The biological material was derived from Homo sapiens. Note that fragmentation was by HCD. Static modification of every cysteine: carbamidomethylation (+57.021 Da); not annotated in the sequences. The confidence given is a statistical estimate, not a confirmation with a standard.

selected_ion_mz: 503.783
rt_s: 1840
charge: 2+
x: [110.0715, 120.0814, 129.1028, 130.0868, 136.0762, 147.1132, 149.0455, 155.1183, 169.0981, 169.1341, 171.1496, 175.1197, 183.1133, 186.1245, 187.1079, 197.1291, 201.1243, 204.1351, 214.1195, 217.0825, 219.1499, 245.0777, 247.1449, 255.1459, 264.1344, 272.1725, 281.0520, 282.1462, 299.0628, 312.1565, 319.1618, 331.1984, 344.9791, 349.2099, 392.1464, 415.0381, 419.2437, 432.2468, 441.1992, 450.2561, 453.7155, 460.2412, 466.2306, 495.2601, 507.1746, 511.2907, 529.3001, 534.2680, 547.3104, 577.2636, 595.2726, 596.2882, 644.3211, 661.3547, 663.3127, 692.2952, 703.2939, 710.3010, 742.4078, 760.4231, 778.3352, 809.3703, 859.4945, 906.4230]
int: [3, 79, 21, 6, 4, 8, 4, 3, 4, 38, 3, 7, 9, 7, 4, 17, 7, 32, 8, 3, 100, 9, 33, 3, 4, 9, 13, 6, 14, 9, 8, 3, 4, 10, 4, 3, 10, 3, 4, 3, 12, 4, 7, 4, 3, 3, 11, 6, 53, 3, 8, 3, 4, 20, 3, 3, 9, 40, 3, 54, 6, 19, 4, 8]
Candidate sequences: {"FVVNPTTTK": "almost certain"}
Monoisotopic mass: 1005.5495 Da
Intensity explained: 53%
Stretches of unproven order: none
Marked peaks: 120.0814 -> imm(F); 129.1028 -> y1-H2O; 130.0868 -> y1-NH3; 147.1132 -> y1; 186.1245 -> internal-VN-CO; 214.1195 -> internal-VN; 219.1499 -> a2; 247.1449 -> b2; 331.1984 -> y3-H2O; 349.2099 -> y3; 432.2468 -> y4-H2O; 450.2561 -> y4; 529.3001 -> y5-H2O; 547.3104 -> y5; 644.3211 -> y6-NH3; 661.3547 -> y6; 742.4078 -> y7-H2O; 760.4231 -> y7; 859.4945 -> y8